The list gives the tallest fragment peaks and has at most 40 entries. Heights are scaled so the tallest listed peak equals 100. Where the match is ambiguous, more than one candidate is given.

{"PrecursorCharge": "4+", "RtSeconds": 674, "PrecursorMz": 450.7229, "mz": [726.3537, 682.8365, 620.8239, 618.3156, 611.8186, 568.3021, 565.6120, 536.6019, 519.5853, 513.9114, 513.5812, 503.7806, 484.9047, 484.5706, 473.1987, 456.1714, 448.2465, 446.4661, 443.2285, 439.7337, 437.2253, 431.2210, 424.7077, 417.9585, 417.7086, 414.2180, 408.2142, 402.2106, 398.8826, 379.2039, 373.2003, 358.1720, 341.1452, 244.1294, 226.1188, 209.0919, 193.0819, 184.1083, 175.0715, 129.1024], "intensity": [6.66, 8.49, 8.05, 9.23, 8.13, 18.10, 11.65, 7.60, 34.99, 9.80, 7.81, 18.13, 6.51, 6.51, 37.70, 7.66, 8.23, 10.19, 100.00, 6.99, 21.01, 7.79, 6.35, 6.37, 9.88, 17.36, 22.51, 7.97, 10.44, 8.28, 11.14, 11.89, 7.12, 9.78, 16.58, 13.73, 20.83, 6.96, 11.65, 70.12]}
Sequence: DKNDIRHDRAEKESS (prob. 90%)
Chemical formula: C71H118N26O29
Calculated mass: 1798.8558 Da
Mass error: +3.7 ppm
Share of listed intensity explained: 47%
Backbone bonds with an ion: 5 of 14
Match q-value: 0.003
Protein match: Uncharacterized protein LOC113496134 (LOC113496134, A0A7E5VRY9)
Position in protein: 911-925
Protein's organism: Trichoplusia ni
Neutral mass: 1798.862 Da
Order taken from the database: D1-K2, I5-E13
Ion assignments: 175.07 [y2-H2O]; 193.08 [y2]; 226.12 [b2-H2O]; 244.13 [b2]; 341.15 [b3-NH3]; 358.17 [b3]; 431.22 [b7-H2O++]; 443.23 [y11+++]; 446.47 [parent-NH3++++]; 456.17 [b4-NH3]; 473.20 [b4]; 519.59 [y13+++]; 536.60 [b13+++]; 565.61 [b14+++]

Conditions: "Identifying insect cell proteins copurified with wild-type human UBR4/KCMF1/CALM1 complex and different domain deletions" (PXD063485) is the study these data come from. The biological source of the sample is Trichoplusia ni. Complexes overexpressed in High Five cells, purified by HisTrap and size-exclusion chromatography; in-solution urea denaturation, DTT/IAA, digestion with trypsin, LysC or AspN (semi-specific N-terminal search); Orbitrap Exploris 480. Sample conditions: strain: High Five cells; material: purified recombinant human UBR4/KCMF1/CALM1 complex with copurified insect proteins; extract: HisTrap affinity and size-exclusion purification. Protease used: Asp-N. Which instrument and fragmentation? Orbitrap Exploris 480 and HCD.